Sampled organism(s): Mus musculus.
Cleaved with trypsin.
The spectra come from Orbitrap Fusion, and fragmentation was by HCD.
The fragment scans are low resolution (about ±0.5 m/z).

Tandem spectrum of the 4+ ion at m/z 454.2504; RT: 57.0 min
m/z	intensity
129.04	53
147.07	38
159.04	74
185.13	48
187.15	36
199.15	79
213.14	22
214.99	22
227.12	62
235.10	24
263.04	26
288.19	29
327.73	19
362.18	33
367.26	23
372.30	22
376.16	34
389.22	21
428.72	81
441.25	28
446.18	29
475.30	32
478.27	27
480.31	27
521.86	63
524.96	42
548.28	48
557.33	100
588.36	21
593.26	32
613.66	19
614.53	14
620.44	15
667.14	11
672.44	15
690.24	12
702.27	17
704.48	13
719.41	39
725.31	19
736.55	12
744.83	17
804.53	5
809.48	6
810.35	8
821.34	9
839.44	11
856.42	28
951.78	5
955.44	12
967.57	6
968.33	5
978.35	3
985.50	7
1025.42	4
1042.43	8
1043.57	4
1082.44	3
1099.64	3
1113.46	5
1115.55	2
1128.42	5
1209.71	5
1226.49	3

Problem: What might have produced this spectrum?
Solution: LIVDFLASVHNTDNKK (confidence 99%)

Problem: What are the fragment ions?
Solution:
147.07	y1
389.22	y3
719.41	y6
856.42	y7
428.72	y7²⁺
955.44	y8
478.27	y8²⁺
1042.43	y9
521.86	y9²⁺
1113.46	y10
557.33	y10²⁺
1226.49	y11
613.66	y11²⁺
744.83	y13²⁺
227.12	b2
441.25	b4
588.36	b5
548.28	b10²⁺
1209.71	b11
129.04	y1-H2O
702.27	y6-NH3
839.44	y7-NH3
1025.42	y9-NH3
704.48	b13-H2O²⁺
199.15	a2
372.30	y3-NH3 or y10³⁺
1043.57	y9 isotope

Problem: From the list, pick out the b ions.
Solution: b2, b4, b5, b10 and b11.